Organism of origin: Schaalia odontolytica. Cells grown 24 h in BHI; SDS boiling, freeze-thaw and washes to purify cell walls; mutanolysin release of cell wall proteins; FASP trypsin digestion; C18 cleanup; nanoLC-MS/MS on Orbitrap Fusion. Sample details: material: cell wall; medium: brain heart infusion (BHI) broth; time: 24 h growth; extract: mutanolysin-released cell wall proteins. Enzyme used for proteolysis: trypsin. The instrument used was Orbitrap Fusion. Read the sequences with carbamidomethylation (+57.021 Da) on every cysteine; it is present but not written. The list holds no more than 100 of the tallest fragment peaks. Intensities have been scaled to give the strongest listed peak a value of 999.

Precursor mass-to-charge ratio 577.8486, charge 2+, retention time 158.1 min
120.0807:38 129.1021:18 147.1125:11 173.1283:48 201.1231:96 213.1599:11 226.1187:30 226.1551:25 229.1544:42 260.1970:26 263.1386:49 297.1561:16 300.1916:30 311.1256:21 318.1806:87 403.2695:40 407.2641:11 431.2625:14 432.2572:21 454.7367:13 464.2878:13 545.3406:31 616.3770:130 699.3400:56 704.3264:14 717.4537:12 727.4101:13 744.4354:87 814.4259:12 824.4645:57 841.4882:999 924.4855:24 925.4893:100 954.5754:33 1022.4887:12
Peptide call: SLIPQAITGVR
Match probability: 0.99
Modifications: none
Elemental formula: C51H91N15O15
Error: +0.6 ppm
Bonds covered: 6 of 10
Precursor neutral mass: 1153.683 Da
Termini: one end was not made by the enzyme
Matched peaks: 173.1283 a2 | 201.1231 b2 | 226.1187 internal PQ | 297.1561 internal PQA | 432.2572 y4 | 545.3406 y5 | 616.3770 y6 | 727.4101 y7-NH3 | 744.4354 y7 | 824.4645 y8-NH3 | 841.4882 y8 | 954.5754 y9